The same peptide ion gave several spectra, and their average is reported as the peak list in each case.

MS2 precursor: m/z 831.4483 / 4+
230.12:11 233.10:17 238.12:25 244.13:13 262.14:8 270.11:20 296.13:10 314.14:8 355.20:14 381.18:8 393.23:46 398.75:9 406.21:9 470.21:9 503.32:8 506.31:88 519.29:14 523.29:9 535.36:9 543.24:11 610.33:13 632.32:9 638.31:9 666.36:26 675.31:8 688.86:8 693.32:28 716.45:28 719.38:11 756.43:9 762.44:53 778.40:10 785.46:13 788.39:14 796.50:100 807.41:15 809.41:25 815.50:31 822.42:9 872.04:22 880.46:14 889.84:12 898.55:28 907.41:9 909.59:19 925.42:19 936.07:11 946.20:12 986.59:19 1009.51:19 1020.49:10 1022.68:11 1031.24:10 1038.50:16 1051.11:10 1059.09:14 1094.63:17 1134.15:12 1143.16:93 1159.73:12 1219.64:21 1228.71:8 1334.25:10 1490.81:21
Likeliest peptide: TMPSAPAPDGLPSETQIAQSLAHLLPPVLKDK (confidence 0.99)
Mods: none
Explained intensity: 54%
Bonds covered: 16 of 31
Source protein: Acyl-CoA thioesterase 2 (tesB, P0AGG2)
Protein positions: 120-151
Species: Escherichia coli
Annotation: y2 262.14, y4 503.32, y7 796.50, y7++ 398.75, y8 909.59, y9 1022.68, y10 1159.73, y15++ 815.50, y16++ 872.04, y17++ 936.07, y18++ 986.59, y19++ 1051.11, y20++ 1094.63, y21++ 1143.16, y21+++ 762.44, y25++ 1334.25, y25+++ 889.84, b2 233.10, b10 925.42, b11 1038.50, y2-H2O 244.13, y21-H2O++ 1134.15, b5-H2O 470.21, b7-H2O 638.31, b10-H2O 907.41, b11-H2O 1020.49, int. TQ 230.12, int. PDG 270.11, int. PSE-H2O 296.13, int. PSE 314.14, int. GLPS 355.20, int. PAPD 381.18, int. PPVLK 535.36, int. PSETQ 543.24

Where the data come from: The sample originates from Escherichia coli. Fragment ions were generated by HCD.